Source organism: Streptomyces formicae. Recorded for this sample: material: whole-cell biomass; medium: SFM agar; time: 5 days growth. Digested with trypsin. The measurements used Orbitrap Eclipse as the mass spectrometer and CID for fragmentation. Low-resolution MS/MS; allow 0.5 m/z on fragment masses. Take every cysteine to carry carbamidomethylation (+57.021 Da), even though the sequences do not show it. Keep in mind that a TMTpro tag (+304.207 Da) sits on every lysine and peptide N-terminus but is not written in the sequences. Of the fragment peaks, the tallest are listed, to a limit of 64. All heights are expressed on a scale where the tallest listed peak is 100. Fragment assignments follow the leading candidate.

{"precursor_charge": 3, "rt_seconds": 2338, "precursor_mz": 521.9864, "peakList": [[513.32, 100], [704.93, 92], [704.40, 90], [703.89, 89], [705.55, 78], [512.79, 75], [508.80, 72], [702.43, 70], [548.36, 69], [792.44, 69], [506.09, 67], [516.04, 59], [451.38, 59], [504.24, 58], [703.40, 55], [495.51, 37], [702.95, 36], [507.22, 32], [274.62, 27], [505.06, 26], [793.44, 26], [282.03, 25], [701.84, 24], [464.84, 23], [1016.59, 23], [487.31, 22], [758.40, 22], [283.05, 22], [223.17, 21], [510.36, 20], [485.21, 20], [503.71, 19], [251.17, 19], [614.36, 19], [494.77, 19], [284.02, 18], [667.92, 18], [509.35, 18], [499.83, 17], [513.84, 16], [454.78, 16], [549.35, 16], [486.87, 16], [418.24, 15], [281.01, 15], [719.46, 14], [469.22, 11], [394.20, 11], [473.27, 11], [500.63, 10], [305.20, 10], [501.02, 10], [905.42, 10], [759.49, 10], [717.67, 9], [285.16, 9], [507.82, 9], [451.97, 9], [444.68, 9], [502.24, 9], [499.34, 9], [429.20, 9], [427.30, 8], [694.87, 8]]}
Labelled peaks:
451.38  y1
473.27  y6 2+ or b2-NH3
508.80  b7 2+
516.04  p-H2O 3+
548.36  y2
549.35  y2 isotope
704.40  y3
1016.59  b7
Hits:
* NAEAAVRPK 0.30
* RASAPTGAPK 0.30
Different peptides fit this precursor.
Observed mass: 1562.937 Da